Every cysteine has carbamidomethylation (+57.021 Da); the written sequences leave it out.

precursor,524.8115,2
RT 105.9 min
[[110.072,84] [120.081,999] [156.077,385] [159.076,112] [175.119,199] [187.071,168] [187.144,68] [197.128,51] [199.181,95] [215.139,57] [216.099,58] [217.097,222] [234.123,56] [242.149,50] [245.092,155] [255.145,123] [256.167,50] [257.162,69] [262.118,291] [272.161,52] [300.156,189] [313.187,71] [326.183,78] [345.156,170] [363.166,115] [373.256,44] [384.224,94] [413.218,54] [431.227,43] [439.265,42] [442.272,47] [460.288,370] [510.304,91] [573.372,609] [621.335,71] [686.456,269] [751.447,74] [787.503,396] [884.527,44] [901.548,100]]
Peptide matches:
  FNTLLSVVR, probability 0.99
Modifications: none | Chemical formula: C48H81N13O13 | Calculated monoisotopic mass: 1047.6077 Da | Error: +0.7 ppm | Explained intensity: 65% | Bonds covered: 7 of 8 | Observed mass: 1047.608 Da | Residues the ladder does not order: none
Fragment ions: 175.12 = y(1) | 373.26 = y(3) | 460.29 = y(4) | 573.37 = y(5) | 686.46 = y(6) | 787.50 = y(7) | 901.55 = y(8) | 262.12 = b(2) | 363.17 = b(3) | 257.16 = y(2)-NH3 | 884.53 = y(8)-NH3 | 245.09 = b(2)-NH3 | 345.16 = b(3)-H2O | 234.12 = a(2) | 187.14 = int(TL-CO) | 197.13 = int(TL-H2O) | 215.14 = int(TL) | 216.10 = int(NT) | 120.08 = immonium F

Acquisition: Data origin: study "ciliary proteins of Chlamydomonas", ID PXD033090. Organism(s): Chlamydomonas reinhardtii. Conditions of this sample: strain: 21gr (CC-1690, mt+); genotype: wild type; material: cilia. For digestion, trypsin was used. Instrument: Q Exactive HF; fragmentation: HCD.